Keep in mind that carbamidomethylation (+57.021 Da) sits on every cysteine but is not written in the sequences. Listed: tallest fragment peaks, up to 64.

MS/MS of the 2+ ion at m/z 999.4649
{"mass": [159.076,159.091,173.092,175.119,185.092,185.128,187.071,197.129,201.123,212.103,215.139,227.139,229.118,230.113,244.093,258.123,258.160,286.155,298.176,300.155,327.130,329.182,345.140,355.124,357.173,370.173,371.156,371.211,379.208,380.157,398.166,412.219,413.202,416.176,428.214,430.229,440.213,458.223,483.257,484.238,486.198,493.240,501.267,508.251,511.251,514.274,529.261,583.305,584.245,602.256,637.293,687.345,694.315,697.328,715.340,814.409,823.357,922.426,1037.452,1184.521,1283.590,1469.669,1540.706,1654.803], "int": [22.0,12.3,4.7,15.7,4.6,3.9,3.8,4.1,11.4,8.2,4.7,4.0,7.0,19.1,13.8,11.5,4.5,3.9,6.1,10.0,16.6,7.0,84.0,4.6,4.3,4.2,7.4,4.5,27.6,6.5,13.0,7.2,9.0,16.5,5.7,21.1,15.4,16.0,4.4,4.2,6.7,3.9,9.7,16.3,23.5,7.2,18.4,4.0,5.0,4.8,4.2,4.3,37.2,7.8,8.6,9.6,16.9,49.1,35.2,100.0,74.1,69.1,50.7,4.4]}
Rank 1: TGADIAWVFDVEGEEGFR (0.99)
Modifications: none; Bonds covered: 15 of 17; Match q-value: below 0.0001; Source protein: Shikimate kinase (aroK, B6EM43); Protein's organism: Aliivibrio salmonicida; Observed mass: 1996.915 Da; Order not shown by the fragments: T1-G2, G16-F17
What each peak is:
- b2, 159.08
- imm(W), 159.09
- y1, 175.12
- internal IA, 185.13
- internal AD, 187.07
- internal DI-CO, 201.12
- b3-H2O, 212.10
- internal DI, 229.12
- b3, 230.11
- internal GAD, 244.09
- internal AW, 258.12
- internal WV-CO, 258.16
- internal WV, 286.16
- internal ADI, 300.16
- b4-H2O, 327.13
- b4, 345.14
- internal IAW, 371.21
- y3, 379.21
- a5, 430.23
- b5-H2O, 440.21
- b5, 458.22
- a6, 501.27
- y4, 508.25
- b6-H2O, 511.25
- b6, 529.26
- y10-NH3++, 584.25
- y5, 637.29
- a7, 687.35
- y6, 694.32
- b7-H2O, 697.33
- b7, 715.34
- b8, 814.41
- y7, 823.36
- y8, 922.43
- y9, 1037.45
- y10, 1184.52
- y11, 1283.59
- y12, 1469.67
- y13, 1540.71

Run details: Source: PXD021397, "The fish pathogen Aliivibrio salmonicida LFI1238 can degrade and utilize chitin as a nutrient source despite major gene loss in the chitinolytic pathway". Source species: Aliivibrio salmonicida LFI1238. The proteins underwent trypsin digestion. Recorded with HCD fragmentation (instrument: Q Exactive).